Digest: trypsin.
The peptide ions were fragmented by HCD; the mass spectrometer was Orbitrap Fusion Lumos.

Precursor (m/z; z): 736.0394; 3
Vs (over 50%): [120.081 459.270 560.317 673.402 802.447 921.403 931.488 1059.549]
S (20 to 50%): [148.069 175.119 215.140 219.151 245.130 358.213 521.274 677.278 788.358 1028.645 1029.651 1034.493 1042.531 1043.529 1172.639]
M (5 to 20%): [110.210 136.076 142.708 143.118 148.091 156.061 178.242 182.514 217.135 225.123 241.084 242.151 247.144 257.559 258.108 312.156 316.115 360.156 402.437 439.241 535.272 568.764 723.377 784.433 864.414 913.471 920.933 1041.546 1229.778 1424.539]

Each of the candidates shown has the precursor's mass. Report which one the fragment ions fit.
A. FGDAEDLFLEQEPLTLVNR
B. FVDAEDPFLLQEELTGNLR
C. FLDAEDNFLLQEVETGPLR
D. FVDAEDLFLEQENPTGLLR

Answer: B

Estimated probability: 99%
Marked peaks: [(175.119, "y_1"), (459.270, "y_4"), (560.317, "y_5"), (673.402, "y_6"), (802.447, "y_7"), (931.488, "y_8"), (1059.549, "y_9"), (1172.639, "y_10"), (247.144, "b_2"), (677.278, "b_6"), (921.403, "b_8"), (1034.493, "b_9"), (784.433, "y_7-H2O"), (913.471, "y_8-H2O"), (1041.546, "y_9-H2O"), (1042.531, "y_9-NH3"), (521.274, "y_9-H2O++"), (219.151, "a_2"), (215.140, "int. LT"), (217.135, "int. PF-CO"), (242.151, "int. LQ"), (245.130, "int. PF"), (258.108, "int. QE"), (316.115, "int. DAE"), (358.213, "int. PFL"), (360.156, "int. DPF"), (120.081, "immonium F"), (1043.529, "y_9-NH3 isotope")]